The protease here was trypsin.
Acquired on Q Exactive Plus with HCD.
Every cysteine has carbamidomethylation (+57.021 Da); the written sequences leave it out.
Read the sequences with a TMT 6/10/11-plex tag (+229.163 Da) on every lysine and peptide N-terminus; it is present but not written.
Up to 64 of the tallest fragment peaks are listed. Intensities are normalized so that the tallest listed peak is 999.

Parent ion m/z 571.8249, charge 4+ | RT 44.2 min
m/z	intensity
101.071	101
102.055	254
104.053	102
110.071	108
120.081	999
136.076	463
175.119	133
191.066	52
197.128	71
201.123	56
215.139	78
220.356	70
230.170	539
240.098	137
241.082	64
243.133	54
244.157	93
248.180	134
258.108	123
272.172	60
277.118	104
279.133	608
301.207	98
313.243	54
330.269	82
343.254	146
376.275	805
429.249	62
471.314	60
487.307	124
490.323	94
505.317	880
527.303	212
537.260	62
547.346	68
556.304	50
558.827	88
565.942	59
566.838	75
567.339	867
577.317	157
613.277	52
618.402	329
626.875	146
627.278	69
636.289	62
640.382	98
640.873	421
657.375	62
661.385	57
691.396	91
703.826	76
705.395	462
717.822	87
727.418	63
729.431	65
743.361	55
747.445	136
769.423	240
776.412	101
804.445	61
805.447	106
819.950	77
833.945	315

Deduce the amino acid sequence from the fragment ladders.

The neutral mass calculated from the precursor m/z 571.8249 and charge 4+ is 2283.270 Da.

y series (read from the C-terminus; start 19.018, water plus a proton):
y1 376.275: +357.257 = K(+229.16)
y2 505.317: +129.042 = E
y3 618.402: +113.085 = L/I
y4 747.445: +129.043 = E
Between the last y ion and the whole peptide (MH+): 1536.83 = residues left unassigned

Here is the b series, read from the N-terminus and starting from a proton (1.007):
b1 343.254: +342.247 = L/I with the terminal +229.16
b2 490.323: +147.069 = F
b3 547.346: +57.023 = G
b4 661.385: +114.039 = N
b5 776.412: +115.027 = D

Between the cleavages of b 776.412 and y 747.445, by the precursor mass: 761.43 = residues left unassigned

Partial sequence: LFGND(761.43 Da)ELEK. L stands for leucine or isoleucine, which have the same mass.

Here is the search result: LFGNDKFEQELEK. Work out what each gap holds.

The gap of 761.43 is K[+229.1629]FEQ, calculated 761.427.
Peptide mass: 2283.272 Da (calculated).

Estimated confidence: very high
Explained peaks:
- 120.081: imm F
- 505.317: y2
- 567.339: b6++
- 376.275: y1
- 230.170: tag ion
- 705.395: b8++
- 640.873: b7++
- 618.402: y3
- 833.945: b10++
- 102.055: imm E
- 769.423: b9++
- 343.254: b1
- 240.098: int EQ-H2O
- 747.445: y4
- 487.307: y2-H2O
- 258.108: int EQ
- 277.118: int FE
- 776.412: b5
- 101.071: imm Q
- 490.323: b2
- 244.157: y2-H2O++
- 558.827: b6-NH3++
- 215.139: int EL-CO
- 547.346: b3
- 729.431: y4-H2O
- 429.249: y5-H2O++
- 661.385: b4
- 243.133: int EL